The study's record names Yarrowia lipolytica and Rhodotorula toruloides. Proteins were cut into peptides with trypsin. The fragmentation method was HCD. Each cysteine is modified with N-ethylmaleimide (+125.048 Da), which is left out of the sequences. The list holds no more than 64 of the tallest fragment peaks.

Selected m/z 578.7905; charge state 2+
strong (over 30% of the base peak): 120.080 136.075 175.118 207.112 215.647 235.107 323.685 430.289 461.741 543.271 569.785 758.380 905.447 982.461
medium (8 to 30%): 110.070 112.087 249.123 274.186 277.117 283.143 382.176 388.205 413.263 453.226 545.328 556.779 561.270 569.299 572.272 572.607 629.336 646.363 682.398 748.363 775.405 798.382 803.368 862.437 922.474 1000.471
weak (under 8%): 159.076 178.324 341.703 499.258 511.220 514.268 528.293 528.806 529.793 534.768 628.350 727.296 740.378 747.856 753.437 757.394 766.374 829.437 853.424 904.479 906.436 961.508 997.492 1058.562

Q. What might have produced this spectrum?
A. AYFETDVRR, 0.99

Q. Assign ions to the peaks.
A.
a2 207.112
y1 175.118
y7^2+ 461.741
y3 430.289
immonium Y 136.075
y7-NH3 905.447
b2 235.107
y8^2+ 543.271
y5^2+ 323.685
immonium F 120.080
y6-NH3 758.380
p-H2O^2+ 569.785
b8 982.461
y5-NH3 629.336
y7 922.474
FE internal 277.117
y5 646.363
y6 775.405
b3 382.176
y7-NH3^2+ 453.226
y3-NH3 413.263
y6^2+ 388.205
FE-CO internal 249.123
immonium R-NH3 112.087
b4 511.220
b6 727.296
y4-NH3 528.293
y5-H2O 628.350
y6-H2O 757.394